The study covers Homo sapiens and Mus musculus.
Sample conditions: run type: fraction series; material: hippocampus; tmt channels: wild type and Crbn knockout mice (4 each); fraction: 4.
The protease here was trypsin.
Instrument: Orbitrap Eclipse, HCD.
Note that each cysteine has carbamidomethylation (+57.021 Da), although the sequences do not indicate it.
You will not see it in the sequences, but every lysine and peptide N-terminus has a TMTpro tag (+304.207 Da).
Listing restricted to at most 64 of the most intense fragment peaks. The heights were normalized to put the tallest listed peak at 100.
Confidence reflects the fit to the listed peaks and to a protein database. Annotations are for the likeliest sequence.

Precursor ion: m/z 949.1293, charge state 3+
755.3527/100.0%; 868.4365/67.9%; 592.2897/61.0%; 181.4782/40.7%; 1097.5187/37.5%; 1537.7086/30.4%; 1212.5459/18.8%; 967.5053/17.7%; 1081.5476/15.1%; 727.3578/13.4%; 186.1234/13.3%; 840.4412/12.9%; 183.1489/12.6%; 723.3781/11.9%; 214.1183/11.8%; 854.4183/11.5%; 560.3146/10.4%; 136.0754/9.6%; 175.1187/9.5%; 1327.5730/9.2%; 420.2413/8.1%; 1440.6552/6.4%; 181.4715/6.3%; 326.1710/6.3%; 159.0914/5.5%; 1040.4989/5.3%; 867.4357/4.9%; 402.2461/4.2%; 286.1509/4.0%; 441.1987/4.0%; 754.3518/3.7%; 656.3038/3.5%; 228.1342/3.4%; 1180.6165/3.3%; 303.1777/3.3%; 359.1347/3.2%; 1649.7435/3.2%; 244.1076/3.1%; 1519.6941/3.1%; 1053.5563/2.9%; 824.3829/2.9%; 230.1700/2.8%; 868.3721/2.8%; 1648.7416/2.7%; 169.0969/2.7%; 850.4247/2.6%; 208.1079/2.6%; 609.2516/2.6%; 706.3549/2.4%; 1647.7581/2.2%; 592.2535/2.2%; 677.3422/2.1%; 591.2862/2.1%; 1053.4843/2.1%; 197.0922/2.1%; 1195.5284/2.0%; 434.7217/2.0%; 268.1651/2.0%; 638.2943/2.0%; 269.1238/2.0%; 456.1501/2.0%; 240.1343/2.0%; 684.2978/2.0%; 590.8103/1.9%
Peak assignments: 175.12: y1; 303.18: y2; 402.25: y3; 560.31: y5; 723.38: y6; 854.42: y7; 1040.50: y8; 1097.52: y9; 1212.55: y10; 1327.57: y11; 1440.66: y12; 1537.71: y13; 420.24: b1; 592.29: b3; 755.35: b4; 868.44: b5; 967.51: b6; 1081.55: b7; 1180.62: b8; 286.15: y2-NH3; 706.35: y6-NH3; 1195.53: y10-NH3; 1519.69: y13-H2O; 1647.76: y14-H2O; 1648.74: y14-NH3; 824.38: y14-H2O++; 850.42: b5-H2O; 727.36: a4; 840.44: a5; 1053.56: a7; 186.12: internal VN-CO; 214.12: internal VN; 228.13: internal VQ; 244.11: internal GW; 326.17: internal PID; 359.13: internal DGW; 441.20: internal PIDD; 684.30: internal PIDDGW; 136.08: imm(Y); 159.09: imm(W); 1649.74: y14-NH3 isotope
Call: DGDYIVNVQPIDDGWMYGTVQR
P(correct): 0.99
Monoisotopic mass: 2844.3713 Da; Precursor mass error: -1.8 ppm; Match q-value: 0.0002; Measured neutral mass: 2844.366 Da; Stretches of unproven order: G2-D3, G18-T19